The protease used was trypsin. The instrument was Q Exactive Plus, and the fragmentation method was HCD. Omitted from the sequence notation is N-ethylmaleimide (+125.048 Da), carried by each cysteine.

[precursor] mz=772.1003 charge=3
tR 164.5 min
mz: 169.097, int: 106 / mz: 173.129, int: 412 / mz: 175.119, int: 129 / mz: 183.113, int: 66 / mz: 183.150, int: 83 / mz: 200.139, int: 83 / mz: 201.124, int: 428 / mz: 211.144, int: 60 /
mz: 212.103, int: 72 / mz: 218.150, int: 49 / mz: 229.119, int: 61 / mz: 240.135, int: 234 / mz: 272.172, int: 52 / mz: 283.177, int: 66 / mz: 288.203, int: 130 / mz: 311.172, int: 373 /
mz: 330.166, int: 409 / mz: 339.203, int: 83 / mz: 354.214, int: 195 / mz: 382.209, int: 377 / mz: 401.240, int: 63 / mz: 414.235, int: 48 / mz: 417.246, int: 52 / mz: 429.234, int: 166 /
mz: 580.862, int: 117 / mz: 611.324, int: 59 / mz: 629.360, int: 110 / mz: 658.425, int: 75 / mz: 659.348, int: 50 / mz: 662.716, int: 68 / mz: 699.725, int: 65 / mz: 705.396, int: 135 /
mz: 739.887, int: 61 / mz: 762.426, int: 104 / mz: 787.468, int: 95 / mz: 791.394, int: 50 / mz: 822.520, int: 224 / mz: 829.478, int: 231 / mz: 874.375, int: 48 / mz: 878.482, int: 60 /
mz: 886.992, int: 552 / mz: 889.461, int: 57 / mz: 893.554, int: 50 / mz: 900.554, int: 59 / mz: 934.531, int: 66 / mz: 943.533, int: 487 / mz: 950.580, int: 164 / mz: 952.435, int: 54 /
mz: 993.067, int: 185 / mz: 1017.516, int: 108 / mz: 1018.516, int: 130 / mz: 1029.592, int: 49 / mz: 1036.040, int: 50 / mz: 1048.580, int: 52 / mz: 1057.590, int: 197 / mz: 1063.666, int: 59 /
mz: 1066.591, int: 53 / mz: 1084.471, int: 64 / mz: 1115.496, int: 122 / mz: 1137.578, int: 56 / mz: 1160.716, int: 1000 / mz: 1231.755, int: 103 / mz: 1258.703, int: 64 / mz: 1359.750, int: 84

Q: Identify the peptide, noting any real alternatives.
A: {"SLEVLN[Deamidated]GKLTTQELELKELR": "99%"}

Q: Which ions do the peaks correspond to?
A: 173.129 = a2; 175.119 = y1; 183.113 = b2-18; 201.124 = b2; 229.119 = int(EV); 288.203 = y2; 330.166 = b3; 401.240 = a4; 414.235 = int(LN[Deamidated]GK); 417.246 = y3; 429.234 = b4; 658.425 = y5; 705.396 = y18^3+; 787.468 = y6; 829.478 = y14^2+; 878.482 = y15-17^2+; 886.992 = y15^2+; 900.554 = y7; 934.531 = y16-18^2+; 943.533 = y16^2+; 993.067 = y17^2+; 1029.592 = y8; 1048.580 = y18-18^2+; 1057.590 = y18^2+; 1258.703 = y10; 1359.750 = y11